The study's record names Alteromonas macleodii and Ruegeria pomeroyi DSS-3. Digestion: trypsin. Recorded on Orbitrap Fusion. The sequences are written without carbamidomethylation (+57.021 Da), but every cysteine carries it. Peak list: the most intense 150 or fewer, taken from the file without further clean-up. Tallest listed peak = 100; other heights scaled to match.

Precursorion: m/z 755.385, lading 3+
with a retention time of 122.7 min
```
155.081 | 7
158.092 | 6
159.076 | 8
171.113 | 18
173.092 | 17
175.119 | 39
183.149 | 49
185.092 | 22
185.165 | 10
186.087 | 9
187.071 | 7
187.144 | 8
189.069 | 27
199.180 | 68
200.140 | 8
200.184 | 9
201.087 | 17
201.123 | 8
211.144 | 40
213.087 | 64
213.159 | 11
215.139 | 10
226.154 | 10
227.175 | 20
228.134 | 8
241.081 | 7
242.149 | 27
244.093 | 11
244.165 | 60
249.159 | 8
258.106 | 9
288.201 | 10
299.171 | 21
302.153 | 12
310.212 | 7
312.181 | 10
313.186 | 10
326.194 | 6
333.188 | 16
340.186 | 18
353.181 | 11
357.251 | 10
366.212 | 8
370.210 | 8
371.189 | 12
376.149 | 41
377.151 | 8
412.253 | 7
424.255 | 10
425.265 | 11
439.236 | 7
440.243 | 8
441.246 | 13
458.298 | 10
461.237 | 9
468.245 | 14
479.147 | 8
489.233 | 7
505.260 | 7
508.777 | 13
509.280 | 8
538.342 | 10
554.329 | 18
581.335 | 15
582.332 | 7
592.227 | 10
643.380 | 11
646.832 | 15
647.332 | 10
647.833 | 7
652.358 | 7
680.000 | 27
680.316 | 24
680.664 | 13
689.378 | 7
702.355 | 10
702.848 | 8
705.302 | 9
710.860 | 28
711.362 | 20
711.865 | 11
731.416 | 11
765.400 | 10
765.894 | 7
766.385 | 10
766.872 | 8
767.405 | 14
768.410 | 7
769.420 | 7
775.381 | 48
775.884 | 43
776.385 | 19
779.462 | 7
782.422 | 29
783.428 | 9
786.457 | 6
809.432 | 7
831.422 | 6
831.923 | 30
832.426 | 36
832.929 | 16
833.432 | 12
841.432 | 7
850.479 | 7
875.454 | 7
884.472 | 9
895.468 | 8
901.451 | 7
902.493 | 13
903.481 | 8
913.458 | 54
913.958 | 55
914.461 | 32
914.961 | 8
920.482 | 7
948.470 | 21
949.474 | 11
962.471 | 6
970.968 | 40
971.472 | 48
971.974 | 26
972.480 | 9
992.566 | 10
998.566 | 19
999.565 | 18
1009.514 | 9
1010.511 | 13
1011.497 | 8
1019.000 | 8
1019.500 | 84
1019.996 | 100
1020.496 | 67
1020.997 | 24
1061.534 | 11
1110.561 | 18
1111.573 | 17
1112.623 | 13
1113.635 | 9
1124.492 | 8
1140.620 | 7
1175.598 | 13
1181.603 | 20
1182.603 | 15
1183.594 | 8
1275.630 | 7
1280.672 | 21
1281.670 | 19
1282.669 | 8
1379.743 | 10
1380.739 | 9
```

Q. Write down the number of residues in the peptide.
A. Peptide length = 19 residues.

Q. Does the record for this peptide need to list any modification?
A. Nope.

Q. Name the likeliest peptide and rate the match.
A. LIPDYLEQFEGLDRIEGTR
P(correct): 0.90

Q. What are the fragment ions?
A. 1019.996 -> y17++ 13C, 1019.500 -> y17++, 199.180 -> a2, 1020.496 -> y17++ 13C2, 913.958 -> y15++ 13C, 913.458 -> y15++, 775.381 -> y13++, 971.472 -> y16++ 13C, 775.884 -> y13++ 13C, 376.149 -> int(PDY), 970.968 -> y16++, 175.119 -> y1, 832.426 -> y14++ 13C, 914.461 -> y15++ 13C2, 831.923 -> y14++, 710.860 -> y12++, 680.000 -> y17+++, 971.974 -> y16++ 13C2, 1020.997 -> y17++ 13C3, 711.362 -> y12++ 13C, 227.175 -> b2, 776.385 -> y13++ 13C2, 333.188 -> y3, 832.929 -> y14++ 13C2, 646.832 -> y11++, 508.777 -> y9++, 371.189 -> int(LEQ), 833.432 -> y14++ 13C3, 731.416 -> y6, 353.181 -> int(LEQ-H2O), 711.865 -> y12++ 13C2, 766.385 -> y13-H2O++, 702.355 -> y12-NH3++, 647.332 -> y11++ 13C, 200.184 -> a2 13C, 972.480 -> y16++ 13C3, 377.151 -> int(PDY) 13C, 509.280 -> y9++ 13C, 366.212 -> y6++, 766.872 -> y13-NH3++, 914.961 -> y15++ 13C3, 1275.630 -> y11-NH3, 489.233 -> int(IPDY), 647.833 -> y11++ 13C2, 158.092 -> y1-NH3
Probable second peptide in the scan: MGLPIEQLVVATNQNDILHR, charge 3, m/z 754.41; its peaks: 189.069 -> b2, 302.153 -> b3, 425.265 -> y3, 538.342 -> y4, 895.468 -> y7, 1009.514 -> y8, 1110.561 -> y9, 1181.603 -> y10, 1280.672 -> y11, 1379.743 -> y12